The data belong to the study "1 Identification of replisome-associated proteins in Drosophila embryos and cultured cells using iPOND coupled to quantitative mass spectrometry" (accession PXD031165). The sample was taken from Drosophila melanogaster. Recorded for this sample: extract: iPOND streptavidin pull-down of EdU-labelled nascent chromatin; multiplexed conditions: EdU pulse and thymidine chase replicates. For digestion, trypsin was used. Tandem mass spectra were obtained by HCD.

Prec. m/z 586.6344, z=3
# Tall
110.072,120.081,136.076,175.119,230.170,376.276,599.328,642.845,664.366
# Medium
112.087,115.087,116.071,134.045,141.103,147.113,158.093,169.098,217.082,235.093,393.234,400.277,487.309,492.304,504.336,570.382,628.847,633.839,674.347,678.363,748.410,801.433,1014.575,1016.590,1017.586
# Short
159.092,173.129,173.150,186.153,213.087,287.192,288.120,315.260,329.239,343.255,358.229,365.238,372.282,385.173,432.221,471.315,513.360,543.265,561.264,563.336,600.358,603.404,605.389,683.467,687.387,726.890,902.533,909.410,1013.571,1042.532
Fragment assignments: [(134.045, "y1 +D"), (235.093, "y2 +T"), (393.234, "b1 +(+229.16)-Y"), (492.304, "b2 +V"), (605.389, "b3 +L"), (599.328, "b8^2"), (642.845, "b9^2 +S"), (678.363, "b10^2 +A"), (726.890, "b11^2 +P"), (217.082, "y2-H2O"), (288.120, "y3-H2O"), (385.173, "y4-H2O"), (902.533, "b6-NH3"), (633.839, "b9-H2O^2"), (365.238, "a1"), (112.087, "immonium R-NH3"), (136.076, "immonium Y"), (230.170, "cleaved tag")]
Matches:
* (+229.16)-YVLTGRYDSAPATD | 0.99
Modified residues: a TMT 6/10/11-plex tag on the N-terminus | Monoisotopic mass: 1756.8835 Da | Precursor mass error: -1.2 ppm | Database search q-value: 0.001 | From protein: Streptavidin (P22629) | Protein positions: 78-91 | Protein's organism: Streptomyces avidinii | Termini: one end was not made by the enzyme | Stretches of unproven order: T4-D8